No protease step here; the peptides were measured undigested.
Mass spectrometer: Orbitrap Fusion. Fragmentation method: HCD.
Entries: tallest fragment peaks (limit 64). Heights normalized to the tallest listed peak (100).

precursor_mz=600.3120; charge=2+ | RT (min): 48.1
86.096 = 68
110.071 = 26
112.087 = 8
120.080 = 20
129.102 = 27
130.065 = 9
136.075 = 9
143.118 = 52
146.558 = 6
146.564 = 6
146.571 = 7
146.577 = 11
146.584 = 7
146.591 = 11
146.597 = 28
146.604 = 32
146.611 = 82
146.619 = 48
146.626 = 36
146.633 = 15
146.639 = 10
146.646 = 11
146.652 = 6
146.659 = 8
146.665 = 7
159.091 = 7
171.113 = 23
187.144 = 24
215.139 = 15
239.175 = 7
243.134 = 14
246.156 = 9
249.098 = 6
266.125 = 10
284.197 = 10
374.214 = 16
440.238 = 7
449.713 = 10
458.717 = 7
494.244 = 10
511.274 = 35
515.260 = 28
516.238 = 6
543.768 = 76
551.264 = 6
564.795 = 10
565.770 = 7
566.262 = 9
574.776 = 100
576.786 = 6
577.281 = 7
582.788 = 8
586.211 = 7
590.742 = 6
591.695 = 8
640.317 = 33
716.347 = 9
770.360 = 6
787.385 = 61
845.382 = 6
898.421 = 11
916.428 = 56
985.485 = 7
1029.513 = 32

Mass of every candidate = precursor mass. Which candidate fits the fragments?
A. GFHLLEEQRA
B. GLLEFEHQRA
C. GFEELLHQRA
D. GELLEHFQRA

Final answer: B, GLLEFEHQRA. The matched b and y ions number 2 for A, 11 for B, 3 for C and 3 for D.

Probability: 0.99
Peak assignments:
m/z 246.156: y2+
m/z 374.214: y3+
m/z 511.274: y4+
m/z 640.317: y5+
m/z 787.385: y6+
m/z 916.428: y7+
m/z 458.717: y7++
m/z 1029.513: y8+
m/z 515.260: y8++
m/z 171.113: b2+
m/z 284.197: b3+
m/z 494.244: y4-NH3+
m/z 770.360: y6-NH3+
m/z 898.421: y7-H2O+
m/z 449.713: y7-H2O++
m/z 143.118: a2+
m/z 215.139: internal LE-CO
m/z 243.134: internal LE
m/z 266.125: internal HQ
m/z 86.096: L/I immonium
m/z 110.071: H immonium
m/z 112.087: R-NH3 immonium
m/z 120.080: F immonium